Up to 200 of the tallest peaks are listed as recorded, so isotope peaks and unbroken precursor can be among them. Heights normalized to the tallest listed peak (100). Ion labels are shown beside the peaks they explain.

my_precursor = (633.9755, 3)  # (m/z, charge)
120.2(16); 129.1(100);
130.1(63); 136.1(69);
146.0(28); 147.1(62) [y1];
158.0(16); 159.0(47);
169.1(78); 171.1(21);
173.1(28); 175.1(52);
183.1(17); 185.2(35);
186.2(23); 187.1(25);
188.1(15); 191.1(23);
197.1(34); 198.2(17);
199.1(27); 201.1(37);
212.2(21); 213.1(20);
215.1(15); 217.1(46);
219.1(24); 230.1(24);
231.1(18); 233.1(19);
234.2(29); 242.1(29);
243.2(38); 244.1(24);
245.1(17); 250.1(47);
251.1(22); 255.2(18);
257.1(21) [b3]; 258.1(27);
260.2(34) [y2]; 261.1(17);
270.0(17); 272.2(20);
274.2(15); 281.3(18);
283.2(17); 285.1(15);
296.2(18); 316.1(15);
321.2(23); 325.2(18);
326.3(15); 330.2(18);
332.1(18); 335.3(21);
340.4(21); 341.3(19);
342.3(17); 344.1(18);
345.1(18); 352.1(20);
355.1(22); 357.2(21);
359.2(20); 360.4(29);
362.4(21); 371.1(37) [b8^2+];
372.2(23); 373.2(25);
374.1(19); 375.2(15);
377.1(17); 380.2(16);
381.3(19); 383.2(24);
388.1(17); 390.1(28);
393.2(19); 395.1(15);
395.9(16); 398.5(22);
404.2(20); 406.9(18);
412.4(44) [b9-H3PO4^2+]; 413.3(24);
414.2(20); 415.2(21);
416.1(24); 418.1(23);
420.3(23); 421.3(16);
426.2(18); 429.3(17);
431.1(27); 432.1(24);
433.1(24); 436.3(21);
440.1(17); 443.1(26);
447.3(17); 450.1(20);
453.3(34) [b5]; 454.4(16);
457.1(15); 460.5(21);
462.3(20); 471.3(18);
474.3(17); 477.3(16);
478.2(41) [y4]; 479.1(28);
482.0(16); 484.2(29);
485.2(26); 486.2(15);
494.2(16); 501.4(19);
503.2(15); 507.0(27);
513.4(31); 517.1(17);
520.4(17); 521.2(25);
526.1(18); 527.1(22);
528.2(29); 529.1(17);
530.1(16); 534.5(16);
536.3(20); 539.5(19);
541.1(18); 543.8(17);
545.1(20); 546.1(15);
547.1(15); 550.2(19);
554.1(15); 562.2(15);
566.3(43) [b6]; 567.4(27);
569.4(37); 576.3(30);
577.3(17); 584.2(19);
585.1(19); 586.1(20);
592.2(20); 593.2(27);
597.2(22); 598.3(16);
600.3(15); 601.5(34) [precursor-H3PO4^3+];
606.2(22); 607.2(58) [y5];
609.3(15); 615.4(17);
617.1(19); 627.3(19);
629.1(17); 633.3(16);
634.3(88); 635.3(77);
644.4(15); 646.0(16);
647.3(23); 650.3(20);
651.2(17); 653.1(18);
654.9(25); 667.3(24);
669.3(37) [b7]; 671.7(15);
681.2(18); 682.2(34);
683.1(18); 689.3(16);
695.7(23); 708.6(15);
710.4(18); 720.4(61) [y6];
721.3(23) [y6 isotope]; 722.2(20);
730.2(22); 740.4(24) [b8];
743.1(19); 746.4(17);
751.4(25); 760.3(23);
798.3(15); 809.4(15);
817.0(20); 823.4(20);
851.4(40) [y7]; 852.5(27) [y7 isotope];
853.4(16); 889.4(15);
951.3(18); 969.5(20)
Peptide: AGKPVICAT[+79.9663]QMLESMIK [0.99]
Modified residues: phosphorylation on T9
Calculated monoisotopic mass: 1898.9069 Da
Precursor error: -1.2 ppm
Bond coverage: 11 of 16
Source protein: Pyruvate kinase PKM (Pkm, P52480)
Location: 320-336
Species: Mus musculus
Stretches of unproven order: A1-K3, P4-V5, T9-Q10, S14-M15

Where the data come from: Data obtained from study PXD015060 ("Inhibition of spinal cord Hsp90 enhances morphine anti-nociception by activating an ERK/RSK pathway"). Sample source (organism): Mus musculus. Note that the instrument was Orbitrap Fusion Lumos. Fragment masses are of low resolution, good to about 0.5 m/z.